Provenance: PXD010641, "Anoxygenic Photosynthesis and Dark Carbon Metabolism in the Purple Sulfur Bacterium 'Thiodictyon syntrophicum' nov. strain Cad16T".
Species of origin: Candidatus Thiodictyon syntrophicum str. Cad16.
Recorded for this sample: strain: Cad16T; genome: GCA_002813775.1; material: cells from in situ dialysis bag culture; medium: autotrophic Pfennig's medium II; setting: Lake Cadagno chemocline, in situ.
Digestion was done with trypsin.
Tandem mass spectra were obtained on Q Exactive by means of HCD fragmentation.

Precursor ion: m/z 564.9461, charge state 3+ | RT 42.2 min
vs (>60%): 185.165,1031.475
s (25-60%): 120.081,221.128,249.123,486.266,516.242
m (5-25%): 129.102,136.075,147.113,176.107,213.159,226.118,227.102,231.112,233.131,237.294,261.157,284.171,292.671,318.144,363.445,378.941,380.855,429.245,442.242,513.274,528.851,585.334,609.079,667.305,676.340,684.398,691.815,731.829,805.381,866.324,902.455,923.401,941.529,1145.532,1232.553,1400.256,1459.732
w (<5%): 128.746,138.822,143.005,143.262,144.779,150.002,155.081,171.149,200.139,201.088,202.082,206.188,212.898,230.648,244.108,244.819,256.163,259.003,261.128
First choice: VIFTSNPEEYAGTHK - 99%
Formula: C76H113N19O25
Error: +0.6 ppm
Share of listed intensity explained: 61%
Bonds covered: 10 of 14
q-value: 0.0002
Observed mass: 1691.816 Da
Ions assigned: 120.08: imm. F, 129.10: y_1-H2O+, 136.08: imm. Y, 147.11: y_1+, 185.17: a_2+, 202.08: SN internal, 213.16: b_2+, 221.13: FT-CO internal, 227.10: PE internal, 231.11: FT-H2O internal, 249.12: FT internal, 284.17: y_2+, 442.24: y_4+, 513.27: y_5+, 516.24: y_9++, 667.31: y_12++, 676.34: y_6+, 731.83: y_13-H2O++, 805.38: y_7+, 1031.48: y_9+, 1232.55: y_11+